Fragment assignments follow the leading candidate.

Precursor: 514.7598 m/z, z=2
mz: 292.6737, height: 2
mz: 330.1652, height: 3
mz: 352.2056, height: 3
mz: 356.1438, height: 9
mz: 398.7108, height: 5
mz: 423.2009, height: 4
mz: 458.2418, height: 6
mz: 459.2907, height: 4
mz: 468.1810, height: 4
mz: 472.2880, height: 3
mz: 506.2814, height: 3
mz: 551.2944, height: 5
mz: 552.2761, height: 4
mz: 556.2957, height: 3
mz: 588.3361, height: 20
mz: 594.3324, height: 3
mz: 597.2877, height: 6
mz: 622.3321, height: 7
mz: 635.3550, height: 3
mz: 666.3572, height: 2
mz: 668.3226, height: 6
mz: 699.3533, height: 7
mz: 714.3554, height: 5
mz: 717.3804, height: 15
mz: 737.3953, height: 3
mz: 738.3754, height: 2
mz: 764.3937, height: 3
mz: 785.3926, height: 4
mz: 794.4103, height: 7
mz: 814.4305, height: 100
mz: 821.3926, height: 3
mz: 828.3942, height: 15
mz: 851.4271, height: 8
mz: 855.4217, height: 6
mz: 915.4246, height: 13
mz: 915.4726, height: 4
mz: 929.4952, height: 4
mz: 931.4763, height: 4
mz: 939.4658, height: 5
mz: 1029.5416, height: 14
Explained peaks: y3 423.20, y5 699.35, y6 828.39, y7 915.42, b3 330.17, y4-CH4SO 472.29, y5-CH4SO 635.36, y6-CH4SO 764.39, y7-CH4SO 851.43
Proposed peptides:
  ISEYIM[+15.9949]TR: 0.90
Bond coverage: 4 of 7; Source protein: Phosphoribosylaminoimidazole-succinocarboxamide synthase 1 (purC1, Q9A5F9); Residues: 54-61; Observed mass: 1027.505 Da
Looks chimeric with: LTPEEIQAK, 2+, precursor 514.79. Ions: y4 459.29, y5 588.34, y6 717.38, y7 814.43, y8 915.47

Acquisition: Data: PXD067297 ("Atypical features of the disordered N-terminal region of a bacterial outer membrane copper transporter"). The origin of the sample is Caulobacter vibrioides NA1000. Protease used: trypsin. Run on timsTOF Pro.